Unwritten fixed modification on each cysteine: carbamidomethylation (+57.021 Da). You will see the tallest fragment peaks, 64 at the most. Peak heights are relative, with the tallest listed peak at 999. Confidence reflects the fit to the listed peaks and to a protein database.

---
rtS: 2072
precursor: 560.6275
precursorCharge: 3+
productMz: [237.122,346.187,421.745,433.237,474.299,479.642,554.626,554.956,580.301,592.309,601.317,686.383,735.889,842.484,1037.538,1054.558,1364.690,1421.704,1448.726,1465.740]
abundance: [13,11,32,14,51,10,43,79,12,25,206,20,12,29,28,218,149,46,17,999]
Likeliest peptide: TITYFPDRPDVLSR - 0.99
Molecular formula: C76H118N20O23; Intensity explained: 94%; Cleavages seen: 7 of 13; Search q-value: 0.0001; Source protein: Aminopeptidase N (pepN, P37893); Residues: 130-143; Protein's organism: Caulobacter vibrioides; Residues the ladder does not order: T1-I2, P6-D7, P9-D10, V11-R14
Matched peaks: 474.299 (y4) | 686.383 (y6) | 842.484 (y7) | 421.745 (y7²⁺) | 1054.558 (y9) | 601.317 (y10²⁺) | 1364.690 (y11) | 1465.740 (y12) | 1037.538 (y9-NH3) | 592.309 (y10-H2O²⁺) | 1448.726 (y12-NH3) | 554.626 (precursor-H2O³⁺) | 554.956 (precursor-NH3³⁺)

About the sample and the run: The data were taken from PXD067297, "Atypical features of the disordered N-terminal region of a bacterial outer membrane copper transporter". Sample origin: Caulobacter vibrioides NA1000. Sample details: strain: NA1000; medium: PYE. Enzyme: trypsin. Spectrometer: timsTOF Pro.